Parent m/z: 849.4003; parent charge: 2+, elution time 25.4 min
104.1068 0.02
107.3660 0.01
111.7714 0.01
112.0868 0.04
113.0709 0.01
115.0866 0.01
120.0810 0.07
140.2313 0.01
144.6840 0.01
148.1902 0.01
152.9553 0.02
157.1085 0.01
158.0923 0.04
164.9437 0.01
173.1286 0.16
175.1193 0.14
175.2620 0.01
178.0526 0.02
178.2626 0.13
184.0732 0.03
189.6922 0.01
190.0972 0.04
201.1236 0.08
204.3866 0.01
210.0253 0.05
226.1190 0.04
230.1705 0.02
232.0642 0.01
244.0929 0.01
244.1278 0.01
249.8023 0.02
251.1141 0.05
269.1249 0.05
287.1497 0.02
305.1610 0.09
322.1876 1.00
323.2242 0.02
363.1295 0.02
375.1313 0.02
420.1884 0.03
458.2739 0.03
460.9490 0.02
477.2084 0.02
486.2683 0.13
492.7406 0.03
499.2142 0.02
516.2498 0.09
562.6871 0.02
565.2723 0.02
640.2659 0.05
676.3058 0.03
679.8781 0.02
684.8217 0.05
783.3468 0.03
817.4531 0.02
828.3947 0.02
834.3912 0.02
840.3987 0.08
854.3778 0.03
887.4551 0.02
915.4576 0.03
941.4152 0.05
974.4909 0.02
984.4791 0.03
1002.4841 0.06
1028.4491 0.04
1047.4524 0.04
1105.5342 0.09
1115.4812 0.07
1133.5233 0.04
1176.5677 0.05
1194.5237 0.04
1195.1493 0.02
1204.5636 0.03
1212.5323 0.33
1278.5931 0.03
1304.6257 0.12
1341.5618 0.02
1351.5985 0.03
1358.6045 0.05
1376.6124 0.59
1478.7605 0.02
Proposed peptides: {"SLERPSSSASMAGDFR": "very strong"}
Chemical formula: C69H112N22O26S | Theoretical neutral mass: 1696.7839 Da | Error: +1.3 ppm | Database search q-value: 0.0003 | Protein match: Sorbin and SH3 domain-containing protein 2 (Sorbs2, Q3UTJ2) | Order not fixed by the main ion series: S1-L2, G13-D14
Fragment ions: 112.0868 (immonium R-NH3), 120.0810 (immonium F), 157.1085 (y1-H2O), 158.0923 (y1-NH3), 173.1286 (a2), 175.1193 (y1), 201.1236 (b2), 244.0929 (internal-AGD), 305.1610 (y2-NH3), 322.1876 (y2), 375.1313 (internal-MAGD), 420.1884 (y3-NH3), 458.2739 (a4), 477.2084 (y4-NH3), 486.2683 (b4), 492.7406 (b10-H2O(2+)), 565.2723 (y5), 676.3058 (y13-NH3(2+)), 684.8217 (y13(2+)), 783.3468 (y7), 840.3987 (prec-H2O(2+)), 854.3778 (y8), 887.4551 (a9), 915.4576 (b9), 941.4152 (y9), 974.4909 (a10), 984.4791 (b10-H2O), 1002.4841 (b10), 1028.4491 (y10), 1105.5342 (a11), 1115.4812 (y11), 1133.5233 (b11), 1176.5677 (a12), 1194.5237 (y12-H2O), 1204.5636 (b12), 1212.5323 (y12), 1351.5985 (y13-NH3), 1358.6045 (b14-H2O), 1376.6124 (b14)

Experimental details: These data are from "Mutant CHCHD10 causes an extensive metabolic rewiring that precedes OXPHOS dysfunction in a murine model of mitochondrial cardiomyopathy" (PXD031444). The sample analysed here came from Mus musculus. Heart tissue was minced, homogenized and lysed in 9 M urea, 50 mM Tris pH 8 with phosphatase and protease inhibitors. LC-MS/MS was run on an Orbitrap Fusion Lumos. Experimental condition: material: heart. The proteins underwent trypsin digestion. Spectra were acquired by HCD fragmentation; the instrument was Orbitrap Fusion Lumos.